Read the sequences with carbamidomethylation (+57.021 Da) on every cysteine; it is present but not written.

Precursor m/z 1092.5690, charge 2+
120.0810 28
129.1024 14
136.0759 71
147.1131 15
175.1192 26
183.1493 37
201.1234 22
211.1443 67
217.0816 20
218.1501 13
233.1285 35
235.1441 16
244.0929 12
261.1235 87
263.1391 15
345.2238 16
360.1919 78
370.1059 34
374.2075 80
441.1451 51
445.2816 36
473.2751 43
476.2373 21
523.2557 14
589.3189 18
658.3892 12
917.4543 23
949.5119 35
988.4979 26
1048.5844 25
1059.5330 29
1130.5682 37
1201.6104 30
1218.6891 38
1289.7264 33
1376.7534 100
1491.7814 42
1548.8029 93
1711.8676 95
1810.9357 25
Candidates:
  LPYVYGN[Deamidated]SAGLVYQALEVAR, probability 99%
Modified residues: deamidation on N7
Precursor error: -1.3 ppm
Observed mass: 2183.123 Da
Matched peaks: y1 = 175.12 | y3 = 345.22 | y6 = 658.39 | y8 = 949.51 | y9 = 1048.58 | y11 = 1218.69 | y12 = 1289.73 | y13 = 1376.75 | y14 = 1491.78 | y15 = 1548.80 | y16 = 1711.87 | y17 = 1810.94 | b2 = 211.14 | b3 = 374.21 | b4 = 473.28 | a2 = 183.15 | a4 = 445.28 | internal-PY-28 = 233.13 | internal-YV-28 = 235.14 | internal-PY = 261.12 | internal-YV = 263.14 | internal-PYV = 360.19 | internal-PYVY = 523.26 | imm. Y = 136.08

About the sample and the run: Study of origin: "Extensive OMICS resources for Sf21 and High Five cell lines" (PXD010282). Species in the dataset: Spodoptera frugiperda and Trichoplusia ni. Recorded for this sample: strain: Sf21; material: cells; extract: tryptic peptides, high pH reversed-phase prefractionated; method: MaxQuant Andromeda peak list, HCD FTMS. Protein cleavage by trypsin. Charge deconvolution was applied to those fragments whose charge was readable.